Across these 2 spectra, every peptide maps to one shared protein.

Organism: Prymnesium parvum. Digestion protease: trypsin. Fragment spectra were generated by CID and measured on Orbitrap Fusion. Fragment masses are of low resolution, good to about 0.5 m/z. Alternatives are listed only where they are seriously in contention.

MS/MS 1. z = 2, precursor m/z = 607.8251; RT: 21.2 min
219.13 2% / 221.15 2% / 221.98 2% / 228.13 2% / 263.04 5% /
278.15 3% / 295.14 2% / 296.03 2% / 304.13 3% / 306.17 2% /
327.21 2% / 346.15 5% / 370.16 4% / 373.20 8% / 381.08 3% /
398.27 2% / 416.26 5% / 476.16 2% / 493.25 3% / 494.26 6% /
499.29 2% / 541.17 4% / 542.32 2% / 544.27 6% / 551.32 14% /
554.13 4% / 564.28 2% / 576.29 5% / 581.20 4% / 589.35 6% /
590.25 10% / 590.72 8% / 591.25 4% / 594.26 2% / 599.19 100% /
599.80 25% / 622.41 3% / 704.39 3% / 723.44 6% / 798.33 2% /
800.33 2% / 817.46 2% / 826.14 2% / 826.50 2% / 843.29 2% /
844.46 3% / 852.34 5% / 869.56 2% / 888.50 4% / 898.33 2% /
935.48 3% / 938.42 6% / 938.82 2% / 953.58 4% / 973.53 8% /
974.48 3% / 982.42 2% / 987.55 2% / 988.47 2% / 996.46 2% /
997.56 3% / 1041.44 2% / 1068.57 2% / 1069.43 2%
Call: QVVAIDKDGNR, probability 99%
Explained peaks: 228.13 [b2] | 327.21 [b3] | 346.15 [y3] | 493.25 [b5-H2O] | 589.35 [y5] | 599.19 [p-H2O^2] | 599.80 [p-NH3^2] | 704.39 [y6] | 817.46 [y7] | 869.56 [b8] | 888.50 [y8] | 987.55 [y9] | 988.47 [y9+i]

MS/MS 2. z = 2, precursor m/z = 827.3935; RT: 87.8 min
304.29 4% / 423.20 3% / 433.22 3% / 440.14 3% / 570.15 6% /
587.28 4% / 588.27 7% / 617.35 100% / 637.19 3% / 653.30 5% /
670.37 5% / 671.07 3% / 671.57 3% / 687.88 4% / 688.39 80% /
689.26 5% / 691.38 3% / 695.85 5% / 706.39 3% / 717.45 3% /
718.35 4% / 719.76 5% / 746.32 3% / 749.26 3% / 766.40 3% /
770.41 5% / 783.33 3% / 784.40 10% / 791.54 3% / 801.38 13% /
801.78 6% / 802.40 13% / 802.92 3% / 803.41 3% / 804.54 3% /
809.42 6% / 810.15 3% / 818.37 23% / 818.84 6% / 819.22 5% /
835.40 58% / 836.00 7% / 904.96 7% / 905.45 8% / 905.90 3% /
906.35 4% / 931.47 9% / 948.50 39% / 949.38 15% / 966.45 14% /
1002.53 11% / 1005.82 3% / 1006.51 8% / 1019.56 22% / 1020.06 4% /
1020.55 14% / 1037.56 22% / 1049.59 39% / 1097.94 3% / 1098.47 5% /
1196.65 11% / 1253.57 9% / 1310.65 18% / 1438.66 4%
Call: TNGAGGFTLFAPSEER, probability 99%
Explained peaks: 304.29 [y2] | 433.22 [y3] | 440.14 [b6-H2O] | 587.28 [b7-H2O] | 588.27 [b7-NH3] | 617.35 [y5] | 670.37 [y6-H2O] | 688.39 [y6] | 691.38 [y13^2] | 706.39 [b8] | 801.38 [b9-H2O] | 802.40 [b9-NH3] | 835.40 [y7] | 931.47 [y8-NH3] | 948.50 [y8] | 949.38 [y8+i] | 966.45 [b10] | 1019.56 [b11-H2O] | 1037.56 [b11] | 1049.59 [y9] | 1196.65 [y10] | 1253.57 [y11] | 1310.65 [y12] | 1438.66 [y14]

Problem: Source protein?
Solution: AAA+ ATPase domain-containing protein (AB1Y20_006266, A0AB34J1D8).

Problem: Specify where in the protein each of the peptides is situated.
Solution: QVVAIDKDGNR (94-104), TNGAGGFTLFAPSEER (491-506).

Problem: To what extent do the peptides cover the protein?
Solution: Coverage 4% (27/667 residues).